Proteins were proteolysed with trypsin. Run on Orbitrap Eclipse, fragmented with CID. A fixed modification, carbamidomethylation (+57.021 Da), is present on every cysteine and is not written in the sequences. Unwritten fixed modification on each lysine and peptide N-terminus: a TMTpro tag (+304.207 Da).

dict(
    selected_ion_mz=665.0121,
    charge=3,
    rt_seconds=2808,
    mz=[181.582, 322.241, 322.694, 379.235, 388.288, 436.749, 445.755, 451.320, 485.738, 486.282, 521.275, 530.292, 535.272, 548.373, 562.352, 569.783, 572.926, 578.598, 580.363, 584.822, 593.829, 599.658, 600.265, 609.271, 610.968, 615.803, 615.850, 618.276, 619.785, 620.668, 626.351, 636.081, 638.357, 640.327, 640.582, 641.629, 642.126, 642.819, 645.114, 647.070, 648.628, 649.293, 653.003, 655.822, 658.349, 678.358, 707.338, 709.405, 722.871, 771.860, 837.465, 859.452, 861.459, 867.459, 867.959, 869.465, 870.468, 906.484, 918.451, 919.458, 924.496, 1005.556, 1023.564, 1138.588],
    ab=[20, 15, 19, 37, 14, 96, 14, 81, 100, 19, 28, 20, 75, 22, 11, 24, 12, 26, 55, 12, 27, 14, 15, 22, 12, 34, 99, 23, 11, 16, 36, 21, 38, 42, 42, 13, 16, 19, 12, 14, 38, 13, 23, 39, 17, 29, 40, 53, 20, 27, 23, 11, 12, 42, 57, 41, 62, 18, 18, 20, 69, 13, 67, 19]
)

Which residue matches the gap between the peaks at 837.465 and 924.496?
Gap 87.031: serine (S), residue mass 87.032.

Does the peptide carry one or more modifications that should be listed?
Yes. To report: phosphorylation on S3.

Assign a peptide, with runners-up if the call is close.
RNS[+79.9663]LDVSQEEK (confidence 99%)

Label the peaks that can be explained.
485.738 b5++; 436.749 b5-H3PO4++; 451.320 y1; 535.272 b6++; 924.496 y5; 1023.564 y6; 580.363 y2; 709.405 y3; 707.338 b9++; 379.235 b4-H3PO4++; 771.860 b10++; 593.829 b8-H3PO4++; 569.783 b7-H2O++; 837.465 y4; 722.871 b10-H3PO4++; 486.282 b6-H3PO4++; 322.694 b3-H3PO4++; 642.819 b8++; 1138.588 y7; 906.484 y5-H2O; 658.349 b9-H3PO4++; 1005.556 y6-H2O; 562.352 y2-H2O

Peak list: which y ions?
y1, y2, y3, y4, y5, y6 and y7.